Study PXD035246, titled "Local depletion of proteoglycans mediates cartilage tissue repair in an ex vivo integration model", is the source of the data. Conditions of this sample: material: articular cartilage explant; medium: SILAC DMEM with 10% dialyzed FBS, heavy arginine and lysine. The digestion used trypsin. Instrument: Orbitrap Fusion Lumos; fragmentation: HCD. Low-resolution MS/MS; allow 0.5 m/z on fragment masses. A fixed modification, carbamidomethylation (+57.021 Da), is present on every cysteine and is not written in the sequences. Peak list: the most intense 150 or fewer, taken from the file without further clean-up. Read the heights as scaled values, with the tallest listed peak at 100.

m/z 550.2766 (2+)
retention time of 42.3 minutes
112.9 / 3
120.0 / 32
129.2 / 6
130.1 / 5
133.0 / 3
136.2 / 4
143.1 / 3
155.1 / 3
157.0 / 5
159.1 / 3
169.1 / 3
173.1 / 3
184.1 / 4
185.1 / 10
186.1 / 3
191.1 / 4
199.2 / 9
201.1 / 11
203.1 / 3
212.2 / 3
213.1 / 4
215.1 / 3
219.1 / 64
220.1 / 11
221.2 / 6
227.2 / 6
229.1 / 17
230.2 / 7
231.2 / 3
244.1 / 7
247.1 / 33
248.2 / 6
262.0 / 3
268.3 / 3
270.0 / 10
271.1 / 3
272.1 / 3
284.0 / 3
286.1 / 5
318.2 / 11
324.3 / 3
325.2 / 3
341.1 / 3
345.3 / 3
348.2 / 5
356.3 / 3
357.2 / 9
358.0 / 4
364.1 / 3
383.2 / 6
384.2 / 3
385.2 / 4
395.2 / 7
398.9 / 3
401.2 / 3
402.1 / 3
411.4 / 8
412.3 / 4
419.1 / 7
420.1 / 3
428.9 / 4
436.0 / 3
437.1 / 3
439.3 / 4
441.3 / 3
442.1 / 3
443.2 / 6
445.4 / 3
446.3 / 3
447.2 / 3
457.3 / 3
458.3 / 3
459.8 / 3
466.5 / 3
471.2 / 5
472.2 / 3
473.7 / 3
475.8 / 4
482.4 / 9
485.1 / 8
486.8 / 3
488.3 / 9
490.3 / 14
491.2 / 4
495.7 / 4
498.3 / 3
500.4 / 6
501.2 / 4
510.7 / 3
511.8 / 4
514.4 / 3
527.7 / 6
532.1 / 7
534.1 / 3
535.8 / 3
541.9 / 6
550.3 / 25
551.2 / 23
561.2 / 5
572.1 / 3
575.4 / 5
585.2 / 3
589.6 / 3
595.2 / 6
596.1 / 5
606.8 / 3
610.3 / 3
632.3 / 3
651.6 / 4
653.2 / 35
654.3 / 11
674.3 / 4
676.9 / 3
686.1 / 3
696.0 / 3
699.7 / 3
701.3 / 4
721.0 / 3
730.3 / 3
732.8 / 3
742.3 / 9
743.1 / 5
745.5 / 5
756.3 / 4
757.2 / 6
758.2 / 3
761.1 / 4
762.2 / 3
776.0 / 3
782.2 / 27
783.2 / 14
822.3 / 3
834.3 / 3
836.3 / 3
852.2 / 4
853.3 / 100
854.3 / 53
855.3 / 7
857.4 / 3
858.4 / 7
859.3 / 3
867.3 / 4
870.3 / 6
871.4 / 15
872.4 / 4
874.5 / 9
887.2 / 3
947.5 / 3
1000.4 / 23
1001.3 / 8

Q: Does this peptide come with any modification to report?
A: Yes. Mods: a heavy SILAC label on R9.

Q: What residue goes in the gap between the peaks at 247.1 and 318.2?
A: It works out to 71.1, which fits alanine (A) (residue mass 71.0).

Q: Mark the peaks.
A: 185.1: y1; 490.3: y4; 653.2: y5; 782.2: y6; 853.3: y7; 1000.4: y8; 247.1: b2; 318.2: b3; 447.2: b4; 610.3: b5; 229.1: b2-H2O; 219.1: a2; 120.0: immonium F; 491.2: y4 iso1; 654.3: y5 iso1; 783.2: y6 iso1; 854.3: y7 iso1; 1001.3: y8 iso1

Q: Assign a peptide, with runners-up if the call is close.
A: VFAEYASFR[+10.0083] (0.99)

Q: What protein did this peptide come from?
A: Angiopoietin like 2 (ANGPTL2, A0A8D1E6F6), residues 377 to 385; the same sequence is also encoded elsewhere (other genes: 1).